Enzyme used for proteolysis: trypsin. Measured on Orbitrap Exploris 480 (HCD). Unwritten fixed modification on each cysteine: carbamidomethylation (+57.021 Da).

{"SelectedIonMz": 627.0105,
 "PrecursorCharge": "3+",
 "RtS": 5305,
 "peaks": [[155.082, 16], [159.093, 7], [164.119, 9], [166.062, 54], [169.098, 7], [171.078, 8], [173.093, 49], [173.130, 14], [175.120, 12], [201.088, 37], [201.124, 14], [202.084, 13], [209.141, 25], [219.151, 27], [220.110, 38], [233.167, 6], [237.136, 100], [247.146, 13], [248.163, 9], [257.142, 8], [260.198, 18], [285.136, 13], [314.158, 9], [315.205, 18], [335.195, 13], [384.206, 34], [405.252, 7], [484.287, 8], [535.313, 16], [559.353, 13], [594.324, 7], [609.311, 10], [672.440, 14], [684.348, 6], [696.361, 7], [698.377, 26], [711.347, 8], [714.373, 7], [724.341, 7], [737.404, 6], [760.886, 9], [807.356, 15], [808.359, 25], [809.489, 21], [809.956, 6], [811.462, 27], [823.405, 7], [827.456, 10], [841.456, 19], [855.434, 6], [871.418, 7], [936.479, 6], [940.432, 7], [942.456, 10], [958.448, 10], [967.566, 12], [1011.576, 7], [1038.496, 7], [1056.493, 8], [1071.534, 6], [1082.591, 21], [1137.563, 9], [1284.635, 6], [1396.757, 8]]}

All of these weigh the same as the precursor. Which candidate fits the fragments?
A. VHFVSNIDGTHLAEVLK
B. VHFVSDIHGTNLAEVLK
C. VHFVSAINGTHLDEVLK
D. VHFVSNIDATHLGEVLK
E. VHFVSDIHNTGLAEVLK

Answer: A, VHFVSNIDGTHLAEVLK.

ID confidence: firm
Explained peaks: a2 209.141, b2 237.136, y2 260.198, b3 384.206, y7++ 405.252, y9++ 484.287, y5 559.353, y6 672.440, b6 684.348, b13++ 696.361, b14++ 760.886, y7 809.489, y9 967.566, y10 1082.591, y13 1396.757
Looks chimeric with: AEAM(+15.99)RPAQSILYSLSTK (3+, m/z 628.00): b2 201.088, y2 248.163, y3 335.195, y5 535.313, y6 698.377, y7 811.462, b8 871.418, b9 958.448, y9 1011.576, b10 1071.534